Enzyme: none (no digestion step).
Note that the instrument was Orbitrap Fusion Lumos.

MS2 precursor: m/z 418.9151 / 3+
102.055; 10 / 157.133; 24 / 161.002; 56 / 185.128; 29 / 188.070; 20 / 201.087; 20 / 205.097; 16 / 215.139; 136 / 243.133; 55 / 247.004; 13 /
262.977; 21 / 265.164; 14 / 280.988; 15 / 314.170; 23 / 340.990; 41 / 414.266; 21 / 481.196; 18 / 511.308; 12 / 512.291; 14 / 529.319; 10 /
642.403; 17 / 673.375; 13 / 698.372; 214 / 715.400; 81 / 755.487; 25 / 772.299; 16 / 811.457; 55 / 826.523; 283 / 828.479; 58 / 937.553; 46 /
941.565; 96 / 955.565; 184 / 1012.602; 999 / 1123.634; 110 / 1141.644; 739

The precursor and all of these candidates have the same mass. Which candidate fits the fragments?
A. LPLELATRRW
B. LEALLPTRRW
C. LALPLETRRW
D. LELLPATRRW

Which one? B, LEALLPTRRW. Matching b and y ions: 2 for A, 8 for B, 3 for C and 4 for D.

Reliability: very high, 99%
Matched peaks: {"imm. E": 102.055, "AL-CO internal": 157.133, "AL internal": 185.128, "EA internal": 201.087, "y1": 205.097, "a2": 215.139, "b2": 243.133, "b3": 314.170, "PTRR internal": 511.308, "y5-NH3": 698.372, "y5": 715.400, "y6-NH3": 811.457, "y6": 828.479, "y7": 941.565, "y8": 1012.602, "y9-H2O": 1123.634, "y9": 1141.644}